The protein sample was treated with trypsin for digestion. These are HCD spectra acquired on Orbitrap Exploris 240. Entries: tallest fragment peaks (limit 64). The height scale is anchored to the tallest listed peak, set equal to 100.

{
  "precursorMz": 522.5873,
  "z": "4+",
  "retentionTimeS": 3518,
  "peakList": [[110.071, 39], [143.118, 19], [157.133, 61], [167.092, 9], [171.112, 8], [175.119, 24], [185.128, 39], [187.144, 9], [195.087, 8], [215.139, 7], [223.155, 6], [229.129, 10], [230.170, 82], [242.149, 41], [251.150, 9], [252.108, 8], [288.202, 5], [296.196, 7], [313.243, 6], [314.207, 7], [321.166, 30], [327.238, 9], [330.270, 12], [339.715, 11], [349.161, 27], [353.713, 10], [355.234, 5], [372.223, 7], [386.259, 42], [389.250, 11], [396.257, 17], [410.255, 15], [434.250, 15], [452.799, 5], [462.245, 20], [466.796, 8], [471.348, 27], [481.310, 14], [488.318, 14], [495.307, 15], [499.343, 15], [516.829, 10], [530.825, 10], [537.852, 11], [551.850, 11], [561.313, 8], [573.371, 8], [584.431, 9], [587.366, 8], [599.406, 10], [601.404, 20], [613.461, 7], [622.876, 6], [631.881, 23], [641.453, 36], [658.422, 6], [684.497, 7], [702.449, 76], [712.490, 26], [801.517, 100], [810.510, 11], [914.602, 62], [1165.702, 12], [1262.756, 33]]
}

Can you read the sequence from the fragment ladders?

The precursor ion at m/z 522.5873 carries charge 4+, so its neutral mass is 2086.320 Da.

Reading the y ions from the C-terminus, with water plus a proton (19.018) as the start:
y1 175.119: +156.101 = R
y2 288.202: +113.083 = L/I
y3 389.250: +101.048 = T
y4 488.318: +99.068 = V
y5 601.404: +113.086 = L/I
y6 702.449: +101.045 = T
y7 801.517: +99.068 = V
y8 914.602: +113.085 = L/I
y? 1165.702: +251.100 = possibly H + N (order not shown)
y? 1262.756: +97.054 = P
Gap from the last y ion to MH+: 824.57 = a gap (residues unknown)

With a proton (1.007) as the starting point, the b ladder from the N-terminus reads:
b2 185.128: +184.121 = possibly A + L/I (order not shown)
b3 242.149: +57.021 = G
b4 355.234: +113.085 = L/I

Across the two ladders, b 355.234 to the complement of y 1262.756: 470.34 = possibly K(+229.16) + L/I (order not shown)

Reading, N- to C-terminus: {184.121}GL{470.34}P{251.100}LVTLVTLR (unresolved stretches are given as masses). I and L are not distinguished.

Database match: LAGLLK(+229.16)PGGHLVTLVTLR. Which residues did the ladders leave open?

LA accounts for the 184.121 gap (calc. 184.121).
LK(+229.16) accounts for the 470.34 gap (calc. 470.342).
GGH accounts for the 251.100 gap (calc. 251.102).
Calculated mass 2086.319 Da; observed 2086.320 Da.

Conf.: very high, 99%
Assignments:
- 175.119: y1
- 288.202: y2
- 389.250: y3
- 488.318: y4
- 601.404: y5
- 702.449: y6
- 801.517: y7
- 914.602: y8
- 1165.702: y11
- 1262.756: y12
- 631.881: y12++
- 810.510: y13++
- 185.128: b2
- 242.149: b3
- 355.234: b4
- 587.366: b10++
- 372.223: y3-NH3
- 622.876: y12-H2O++
- 157.133: a2
- 327.238: a4
- 143.118: int. GL-CO
- 167.092: int. GH-CO
- 171.112: int. GL
- 187.144: int. TL-CO
- 195.087: int. GH
- 215.139: int. TL
- 223.155: int. HL-CO
- 251.150: int. HL
- 252.108: int. GGH
- 296.196: int. LVT-H2O
- 314.207: int. LVT
- 349.161: int. PGGH
- 462.245: int. PGGHL
- 471.348: int. LK(+229.16)
- 561.313: int. PGGHLV
- 584.431: int. LLK(+229.16)
- 641.453: int. GLLK(+229.16)
- 110.071: H immonium
- 230.170: cleaved tag